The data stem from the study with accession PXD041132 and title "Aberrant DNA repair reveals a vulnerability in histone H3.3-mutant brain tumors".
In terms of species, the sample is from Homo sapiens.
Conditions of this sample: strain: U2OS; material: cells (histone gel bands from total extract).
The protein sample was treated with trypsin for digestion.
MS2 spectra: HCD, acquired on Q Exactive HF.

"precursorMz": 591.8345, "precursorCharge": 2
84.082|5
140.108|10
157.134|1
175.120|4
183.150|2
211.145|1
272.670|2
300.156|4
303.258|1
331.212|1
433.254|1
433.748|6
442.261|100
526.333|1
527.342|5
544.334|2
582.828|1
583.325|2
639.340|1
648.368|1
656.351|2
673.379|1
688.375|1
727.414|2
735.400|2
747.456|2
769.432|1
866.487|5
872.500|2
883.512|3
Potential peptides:
* K[Propionyl]DPLEGRVGR | likely, 70%
* [Propionyl]-KDPLEGRVGR | long shot, 15%
Protein: Malectin (MLEC, Q14165)
Taxon: Homo sapiens
Neutral mass: 1181.654 Da
Identified fragments for the first candidate: 157.134 a1; 175.120 y1; 183.150 internal PL-CO; 211.145 internal PL; 272.670 y5²⁺; 300.156 b2; 331.212 y3; 433.254 y8-H2O²⁺; 433.748 y8-NH3²⁺; 442.261 y8²⁺; 544.334 y5; 582.828 parent-H2O²⁺; 583.325 parent-NH3²⁺; 639.340 b5; 656.351 y6-NH3; 673.379 y6; 769.432 y7-NH3; 866.487 y8-NH3; 883.512 y8